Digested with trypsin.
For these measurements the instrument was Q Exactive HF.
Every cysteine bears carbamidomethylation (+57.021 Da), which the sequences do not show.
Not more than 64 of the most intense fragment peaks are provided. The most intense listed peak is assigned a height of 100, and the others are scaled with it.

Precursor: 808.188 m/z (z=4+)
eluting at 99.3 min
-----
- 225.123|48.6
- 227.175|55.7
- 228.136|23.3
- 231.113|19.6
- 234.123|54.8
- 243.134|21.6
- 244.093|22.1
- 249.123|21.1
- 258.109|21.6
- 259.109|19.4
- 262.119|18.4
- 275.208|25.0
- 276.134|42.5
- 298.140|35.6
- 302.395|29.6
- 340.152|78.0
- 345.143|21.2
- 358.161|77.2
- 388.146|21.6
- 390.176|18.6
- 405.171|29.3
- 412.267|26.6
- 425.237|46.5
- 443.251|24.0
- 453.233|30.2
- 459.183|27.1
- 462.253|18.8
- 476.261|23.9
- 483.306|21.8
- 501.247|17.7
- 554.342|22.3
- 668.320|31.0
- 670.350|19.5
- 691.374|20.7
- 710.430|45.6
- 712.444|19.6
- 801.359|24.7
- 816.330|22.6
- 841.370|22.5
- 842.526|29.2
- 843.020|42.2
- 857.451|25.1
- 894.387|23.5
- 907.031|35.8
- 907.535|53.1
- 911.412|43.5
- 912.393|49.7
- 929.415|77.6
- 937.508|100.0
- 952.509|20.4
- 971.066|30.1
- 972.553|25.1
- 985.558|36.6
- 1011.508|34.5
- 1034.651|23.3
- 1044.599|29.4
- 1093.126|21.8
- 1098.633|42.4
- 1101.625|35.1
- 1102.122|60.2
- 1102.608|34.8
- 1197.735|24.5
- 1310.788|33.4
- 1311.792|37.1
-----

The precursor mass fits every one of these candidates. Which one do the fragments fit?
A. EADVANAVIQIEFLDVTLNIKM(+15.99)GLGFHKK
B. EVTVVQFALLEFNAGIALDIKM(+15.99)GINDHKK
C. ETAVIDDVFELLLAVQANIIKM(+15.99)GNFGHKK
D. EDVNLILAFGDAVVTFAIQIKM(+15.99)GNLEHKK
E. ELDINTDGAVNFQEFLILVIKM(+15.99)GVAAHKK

ELDINTDGAVNFQEFLILVIKM(+15.99)GVAAHKK, listed as E. Matched b and y ions: 3 for A, 2 for B, 2 for C, 2 for D and 20 for E.

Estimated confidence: 99%
Peak labels: 275.208 = y2, 412.267 = y3, 483.306 = y4, 554.342 = y5, 710.430 = y7, 857.451 = y8, 985.558 = y9, 1098.633 = y10, 1197.735 = y11, 1310.788 = y12, 712.444 = y13(2+), 842.526 = y15(2+), 907.031 = y16(2+), 971.066 = y17(2+), 1044.599 = y18(2+), 1101.625 = y19(2+), 243.134 = b2, 358.161 = b3, 801.359 = b7, 929.415 = b9, 1034.651 = y10-CH4SO, 1093.126 = y19-NH3(2+), 225.123 = b2-H2O, 340.152 = b3-H2O, 453.233 = b4-H2O, 668.320 = b6-H2O, 841.370 = b8-NH3, 911.412 = b9-H2O, 912.393 = b9-NH3, 227.175 = int LI, 228.136 = int IN, 234.123 = int NF-CO, 244.093 = int DGA, 258.109 = int QE, 262.119 = int NF, 276.134 = int FQ, 345.143 = int TDGA, 388.146 = int NTDG, 390.176 = int NFQ, 843.020 = y15(2+)+i, 907.535 = y16(2+)+i, 1102.122 = y19(2+)+i, 1311.792 = y12+i